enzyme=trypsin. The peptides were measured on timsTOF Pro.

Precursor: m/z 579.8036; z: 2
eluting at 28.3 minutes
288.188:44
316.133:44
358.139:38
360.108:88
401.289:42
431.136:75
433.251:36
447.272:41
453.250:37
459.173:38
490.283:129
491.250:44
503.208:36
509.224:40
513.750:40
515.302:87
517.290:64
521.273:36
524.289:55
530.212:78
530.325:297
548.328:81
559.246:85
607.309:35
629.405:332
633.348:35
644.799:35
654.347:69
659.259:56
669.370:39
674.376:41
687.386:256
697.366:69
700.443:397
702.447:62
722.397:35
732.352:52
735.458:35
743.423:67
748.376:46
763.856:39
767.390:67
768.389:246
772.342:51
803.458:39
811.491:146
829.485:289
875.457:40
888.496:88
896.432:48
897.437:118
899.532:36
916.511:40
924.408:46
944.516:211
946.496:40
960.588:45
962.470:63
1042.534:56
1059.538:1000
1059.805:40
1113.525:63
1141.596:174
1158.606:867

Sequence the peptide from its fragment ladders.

Precursor neutral mass is 1157.593 Da (m/z 579.8036, charge state 2+).

From a start of water plus a proton (19.018), the y ions read from the C-terminal end:
y 401.289: +382.271 = a gap, left open
y 530.325: +129.036 = E
y 629.405: +99.080 = V
y 700.443: +71.038 = A
y 829.485: +129.042 = E
y 944.516: +115.031 = D
y 1059.538: +115.022 = tentatively D
Delta (MH+ - last y): 99.06 = V

Here is the b series, read from the N-terminus and starting from a proton (1.007):
b 459.173: +458.166 = a gap, left open
b 530.212: +71.039 = A

So far the sequence reads V[115.022 Da]DEAVE[382.271 Da], with masses in place of the unread parts.

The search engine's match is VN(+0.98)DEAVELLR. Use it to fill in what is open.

115.022: N(+0.98), 115.027 by calculation
382.271: LLR, 382.269 by calculation
Total: 1157.593 Da calculated, 1157.593 Da from the precursor.

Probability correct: 99%
Peak identities: int N(+0.98)DE = 360.108, y3 = 401.289, b4 = 459.173, y9-H2O^2+ = 521.273, b5 = 530.212, y4 = 530.325, y5 = 629.405, y6 = 700.443, y7 = 829.485, y8 = 944.516, y9 = 1059.538, precursor = 1158.606